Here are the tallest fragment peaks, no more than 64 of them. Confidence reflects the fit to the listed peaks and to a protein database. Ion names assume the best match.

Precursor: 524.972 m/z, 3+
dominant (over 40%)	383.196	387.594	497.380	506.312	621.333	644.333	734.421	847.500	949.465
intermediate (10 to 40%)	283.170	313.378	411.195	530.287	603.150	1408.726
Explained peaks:
y4 506.312
y5 +D 621.333
y6 +L 734.421
y7 +L 847.500
b5 530.287
Assignment: VTSELPVLLDFIAR
Posterior probability: 90%
Formula: C73H121N17O21 | Explained intensity: 45% | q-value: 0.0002 | Source protein: Glutathione synthetase (gshB, A0A7Y4IKJ2) | Residues: 143-156 | Protein's organism: Myxococcus xanthus | Measured neutral mass: 1571.894 Da | Stretches of unproven order: V1-L5, P6-V7, F11-R14

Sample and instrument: The sample under study is from Myxococcus xanthus. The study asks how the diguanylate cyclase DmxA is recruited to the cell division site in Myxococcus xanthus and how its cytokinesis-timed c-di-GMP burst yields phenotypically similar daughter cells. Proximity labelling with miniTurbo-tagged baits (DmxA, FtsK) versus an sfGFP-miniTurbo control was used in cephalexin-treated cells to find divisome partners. Cleaved with trypsin. MS2 spectra: HCD, acquired on Orbitrap Exploris 480.